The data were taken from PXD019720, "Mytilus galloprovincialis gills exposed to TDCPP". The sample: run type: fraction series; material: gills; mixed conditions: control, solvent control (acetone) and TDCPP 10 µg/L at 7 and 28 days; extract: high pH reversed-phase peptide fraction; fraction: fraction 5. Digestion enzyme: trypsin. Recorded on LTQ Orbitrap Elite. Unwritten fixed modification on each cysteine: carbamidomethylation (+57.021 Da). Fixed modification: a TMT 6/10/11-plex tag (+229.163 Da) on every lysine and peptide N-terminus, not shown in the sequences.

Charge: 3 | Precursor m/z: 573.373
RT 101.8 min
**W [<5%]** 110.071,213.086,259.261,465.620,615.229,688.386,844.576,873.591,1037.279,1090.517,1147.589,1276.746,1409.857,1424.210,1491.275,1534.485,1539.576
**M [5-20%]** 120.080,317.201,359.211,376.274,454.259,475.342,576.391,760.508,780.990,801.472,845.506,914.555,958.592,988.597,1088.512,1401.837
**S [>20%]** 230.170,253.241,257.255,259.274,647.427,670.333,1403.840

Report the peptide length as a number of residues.
Residues: 9.

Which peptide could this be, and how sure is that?
EKELIATVK
Estimated confidence: 99%

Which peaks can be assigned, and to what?
whole tag = 230.170, b1 = 359.211, y1 = 376.274, y2 = 475.342, y3 = 576.391, y4 = 647.427, y5 = 760.508, b3 = 845.506, y6 = 873.591, b4 = 958.592